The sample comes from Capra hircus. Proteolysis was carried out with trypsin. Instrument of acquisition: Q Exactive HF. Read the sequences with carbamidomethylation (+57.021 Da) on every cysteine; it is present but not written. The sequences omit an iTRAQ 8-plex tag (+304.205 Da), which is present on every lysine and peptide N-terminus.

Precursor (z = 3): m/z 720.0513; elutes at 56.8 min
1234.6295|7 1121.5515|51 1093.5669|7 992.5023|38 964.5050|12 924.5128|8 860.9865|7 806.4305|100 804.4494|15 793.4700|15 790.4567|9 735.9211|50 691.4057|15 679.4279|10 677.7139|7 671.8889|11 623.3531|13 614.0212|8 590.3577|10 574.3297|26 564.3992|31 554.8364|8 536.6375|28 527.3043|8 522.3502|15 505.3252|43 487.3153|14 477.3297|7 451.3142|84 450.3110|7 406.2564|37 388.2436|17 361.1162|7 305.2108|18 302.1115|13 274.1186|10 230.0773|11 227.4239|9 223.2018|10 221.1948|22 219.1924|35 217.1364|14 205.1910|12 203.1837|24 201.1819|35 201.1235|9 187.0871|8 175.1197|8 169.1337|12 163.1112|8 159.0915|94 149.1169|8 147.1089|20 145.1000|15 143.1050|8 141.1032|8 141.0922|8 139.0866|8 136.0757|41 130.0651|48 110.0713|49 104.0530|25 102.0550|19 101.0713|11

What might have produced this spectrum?
TVWDWELMNDIK
Probability correct: 0.99

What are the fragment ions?
102.0550  immonium E
104.0530  immonium M
159.0915  immonium W
230.0773  internal ND
274.1186  internal WD-CO
302.1115  internal WD
305.2108  cleaved tag
361.1162  internal MND
406.2564  b1
451.3142  y1
477.3297  a2
487.3153  b2-H2O
505.3252  b2
564.3992  y2
679.4279  y3
691.4057  b3
793.4700  y4
806.4305  b4
924.5128  y5
992.5023  b5
1121.5515  b6
1234.6295  b7